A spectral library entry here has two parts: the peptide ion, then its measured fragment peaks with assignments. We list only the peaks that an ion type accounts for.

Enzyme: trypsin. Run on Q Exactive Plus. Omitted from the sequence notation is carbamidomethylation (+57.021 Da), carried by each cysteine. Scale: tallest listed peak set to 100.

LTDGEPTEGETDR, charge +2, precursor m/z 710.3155
m/z 175.119 | rel 11 | ion y1
m/z 187.072 | rel 3 | ion int GE
m/z 187.143 | rel 12 | ion a2
m/z 215.138 | rel 9 | ion b2
m/z 274.105 | rel 3 | ion int TDG
m/z 302.097 | rel 5 | ion int DGE
m/z 312.156 | rel 3 | ion b3-H2O
m/z 391.194 | rel 3 | ion y3
m/z 403.147 | rel 4 | ion int TDGE
m/z 452.704 | rel 10 | ion y8²⁺
m/z 498.221 | rel 3 | ion b5-H2O
m/z 577.256 | rel 12 | ion y5
m/z 886.388 | rel 4 | ion y8-H2O
m/z 904.398 | rel 100 | ion y8
m/z 1090.454 | rel 12 | ion y10
m/z 1205.484 | rel 19 | ion y11
Probability correct: 0.99

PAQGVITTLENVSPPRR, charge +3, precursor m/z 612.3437
m/z 141.102 | rel 100 | ion a2
m/z 169.097 | rel 70 | ion b2
m/z 175.119 | rel 58 | ion y1
m/z 186.088 | rel 6 | ion int QG
m/z 285.157 | rel 11 | ion int QGV
m/z 297.154 | rel 41 | ion b3
m/z 354.176 | rel 26 | ion b4
m/z 425.249 | rel 21 | ion a5
m/z 453.243 | rel 7 | ion b5
m/z 508.297 | rel 23 | ion y4-NH3
m/z 525.325 | rel 29 | ion y4
m/z 584.821 | rel 9 | ion y10²⁺
m/z 595.336 | rel 24 | ion y5-NH3
m/z 635.344 | rel 35 | ion y11²⁺
m/z 691.891 | rel 57 | ion y12²⁺
m/z 741.429 | rel 9 | ion y13²⁺
m/z 769.934 | rel 99 | ion y14²⁺
m/z 824.951 | rel 11 | ion y15-H2O²⁺
m/z 825.457 | rel 46 | ion y7
m/z 833.966 | rel 69 | ion y15²⁺
m/z 869.483 | rel 60 | ion y16²⁺
m/z 937.483 | rel 7 | ion y8-NH3
m/z 1252.663 | rel 11 | ion y11-NH3
m/z 1269.690 | rel 8 | ion y11
m/z 1365.759 | rel 7 | ion y12-NH3
Probability correct: 0.99

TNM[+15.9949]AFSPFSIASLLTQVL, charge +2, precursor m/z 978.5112
m/z 216.097 | rel 71 | ion b2
m/z 231.170 | rel 23 | ion y2
m/z 314.151 | rel 20 | ion int FSP-H2O
m/z 329.181 | rel 65 | ion int TQV
m/z 332.159 | rel 20 | ion int FSP
m/z 341.217 | rel 31 | ion y3-H2O
m/z 343.197 | rel 29 | ion int LTQ
m/z 363.131 | rel 70 | ion b3
m/z 434.169 | rel 98 | ion b4
m/z 442.265 | rel 56 | ion y4-H2O
m/z 553.243 | rel 31 | ion a5
m/z 581.238 | rel 100 | ion b5
m/z 603.313 | rel 33 | ion int PFSIAS
m/z 668.266 | rel 61 | ion b6
m/z 981.407 | rel 33 | ion b9-H2O
m/z 999.417 | rel 22 | ion b9
m/z 1112.510 | rel 32 | ion b10
m/z 1252.561 | rel 83 | ion b12-H2O
m/z 1270.564 | rel 22 | ion b12
Probability correct: 0.99

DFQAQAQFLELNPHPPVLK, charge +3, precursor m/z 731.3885
m/z 200.102 | rel 34 | ion int QA
m/z 233.165 | rel 7 | ion int FL-CO
m/z 235.106 | rel 73 | ion a2
m/z 261.158 | rel 9 | ion int FL
m/z 263.102 | rel 26 | ion b2
m/z 347.170 | rel 7 | ion int FQA
m/z 391.160 | rel 32 | ion b3
m/z 456.318 | rel 9 | ion y4
m/z 553.372 | rel 100 | ion y5
m/z 787.480 | rel 33 | ion y7
m/z 901.514 | rel 9 | ion y8
m/z 1014.613 | rel 12 | ion y9
m/z 1143.658 | rel 24 | ion y10
m/z 1256.740 | rel 27 | ion y11
m/z 1403.808 | rel 14 | ion y12
Probability correct: 0.99

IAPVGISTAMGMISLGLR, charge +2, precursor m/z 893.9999
m/z 157.134 | rel 4 | ion a2
m/z 169.098 | rel 3 | ion int AP
m/z 169.133 | rel 33 | ion int PV-CO
m/z 175.119 | rel 7 | ion y1
m/z 185.128 | rel 4 | ion b2
m/z 197.129 | rel 21 | ion int PV
m/z 201.123 | rel 2 | ion int IS
m/z 254.150 | rel 37 | ion int PVG
m/z 268.165 | rel 3 | ion int APV
m/z 271.177 | rel 2 | ion y2-NH3
m/z 282.181 | rel 6 | ion b3
m/z 325.187 | rel 7 | ion int APVG
m/z 345.224 | rel 3 | ion y3
m/z 367.235 | rel 16 | ion int PVGI
m/z 410.277 | rel 7 | ion a5
m/z 438.271 | rel 12 | ion b5
m/z 454.266 | rel 9 | ion int PVGIS
m/z 545.342 | rel 10 | ion y5
m/z 551.352 | rel 6 | ion b6
m/z 658.425 | rel 4 | ion y6
m/z 789.468 | rel 4 | ion y7
m/z 801.940 | rel 7 | ion y16²⁺
m/z 846.486 | rel 38 | ion y8
m/z 977.527 | rel 36 | ion y9
m/z 1048.559 | rel 34 | ion y10
m/z 1149.611 | rel 34 | ion y11
m/z 1218.631 | rel 4 | ion y12-H2O
m/z 1236.644 | rel 100 | ion y12
m/z 1349.730 | rel 18 | ion y13
m/z 1406.754 | rel 68 | ion y14
m/z 1505.809 | rel 13 | ion y15
m/z 1602.876 | rel 8 | ion y16
Probability correct: 0.99